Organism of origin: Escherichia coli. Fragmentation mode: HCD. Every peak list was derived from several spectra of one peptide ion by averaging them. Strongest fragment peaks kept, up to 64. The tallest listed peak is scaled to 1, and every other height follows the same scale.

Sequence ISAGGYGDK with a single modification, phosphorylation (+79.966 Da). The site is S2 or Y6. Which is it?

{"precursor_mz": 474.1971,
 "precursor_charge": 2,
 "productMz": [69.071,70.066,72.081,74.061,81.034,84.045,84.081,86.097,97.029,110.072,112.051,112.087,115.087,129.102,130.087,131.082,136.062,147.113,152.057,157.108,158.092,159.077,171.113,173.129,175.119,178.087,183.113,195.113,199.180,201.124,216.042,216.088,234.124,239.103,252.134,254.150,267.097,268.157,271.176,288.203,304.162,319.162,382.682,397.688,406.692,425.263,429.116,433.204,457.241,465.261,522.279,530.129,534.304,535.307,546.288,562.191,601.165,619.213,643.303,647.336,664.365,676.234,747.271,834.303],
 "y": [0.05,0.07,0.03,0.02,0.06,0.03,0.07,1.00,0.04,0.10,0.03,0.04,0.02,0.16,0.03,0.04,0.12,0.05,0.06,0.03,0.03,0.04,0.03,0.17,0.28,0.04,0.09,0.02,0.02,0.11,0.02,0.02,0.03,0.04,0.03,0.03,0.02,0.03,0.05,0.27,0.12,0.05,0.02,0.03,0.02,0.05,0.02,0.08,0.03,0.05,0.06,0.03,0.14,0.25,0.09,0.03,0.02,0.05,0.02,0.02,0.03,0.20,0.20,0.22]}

Site assignment: Y6 (ISAGGY[Phospho]GDK). The modification must be on Y6, not on S2, to fit b2 at 201.124, y6 at 676.234 and y7 at 747.271.

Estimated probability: 99%
Fragment matches:
84.08 → immonium K-NH3
86.10 → immonium L/I
129.10 → y1-H2O
130.09 → y1-NH3
131.08 → SA-CO internal
147.11 → y1
159.08 → SA internal
173.13 → a2
183.11 → b2-H2O
201.12 → b2
216.04 → immonium Y(ph)
254.15 → b3-H2O
319.16 → y3
429.12 → AGGY[Phospho] internal
562.19 → y4
619.21 → y5
676.23 → y6
747.27 → y7
834.30 → y8